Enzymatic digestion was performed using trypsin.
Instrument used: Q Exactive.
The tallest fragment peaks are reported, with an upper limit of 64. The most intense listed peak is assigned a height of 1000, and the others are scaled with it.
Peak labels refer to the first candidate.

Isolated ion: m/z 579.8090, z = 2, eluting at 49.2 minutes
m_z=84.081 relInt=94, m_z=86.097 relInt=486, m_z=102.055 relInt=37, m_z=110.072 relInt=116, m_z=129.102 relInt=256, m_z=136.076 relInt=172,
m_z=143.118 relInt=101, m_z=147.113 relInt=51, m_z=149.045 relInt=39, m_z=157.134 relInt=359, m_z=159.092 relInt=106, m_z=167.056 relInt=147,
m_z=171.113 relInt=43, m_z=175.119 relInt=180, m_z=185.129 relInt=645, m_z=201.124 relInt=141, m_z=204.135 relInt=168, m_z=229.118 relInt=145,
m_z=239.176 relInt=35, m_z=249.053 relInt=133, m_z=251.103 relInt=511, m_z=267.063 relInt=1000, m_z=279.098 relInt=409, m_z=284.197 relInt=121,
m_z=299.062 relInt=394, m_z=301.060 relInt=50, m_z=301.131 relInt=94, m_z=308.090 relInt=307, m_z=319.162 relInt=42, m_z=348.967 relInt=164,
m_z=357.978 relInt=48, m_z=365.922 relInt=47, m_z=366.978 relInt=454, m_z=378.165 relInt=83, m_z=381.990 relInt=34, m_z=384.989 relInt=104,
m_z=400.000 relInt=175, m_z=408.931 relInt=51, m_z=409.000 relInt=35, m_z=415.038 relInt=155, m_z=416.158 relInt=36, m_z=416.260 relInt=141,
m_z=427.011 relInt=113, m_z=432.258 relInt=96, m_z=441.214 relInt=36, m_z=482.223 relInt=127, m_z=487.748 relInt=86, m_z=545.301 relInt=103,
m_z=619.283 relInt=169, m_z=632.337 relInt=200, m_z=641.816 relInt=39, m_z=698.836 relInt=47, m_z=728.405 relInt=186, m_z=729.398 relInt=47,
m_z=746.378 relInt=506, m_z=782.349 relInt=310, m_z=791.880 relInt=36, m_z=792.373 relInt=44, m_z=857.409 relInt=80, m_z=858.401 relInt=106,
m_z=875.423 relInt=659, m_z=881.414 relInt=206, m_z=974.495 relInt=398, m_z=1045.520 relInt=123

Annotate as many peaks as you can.
175.119 → y1+
416.260 → y3+
545.301 → y4+
632.337 → y5+
746.378 → y6+
875.423 → y7+
974.495 → y8+
487.748 → y8++
1045.520 → y9+
185.129 → b2+
284.197 → b3+
857.409 → y7-H2O+
858.401 → y7-NH3+
157.134 → a2+
86.097 → imm L/I
102.055 → imm E

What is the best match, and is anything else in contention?
1. LAVENSELQR 0.99

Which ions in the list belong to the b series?
b2 and b3.

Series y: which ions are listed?
y1, y3, y4, y5, y6, y7, y8 and y9.

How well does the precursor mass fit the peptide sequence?
Theoretical m/z = 579.8093, thus error = -0.5 ppm.

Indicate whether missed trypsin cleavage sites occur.
Zero.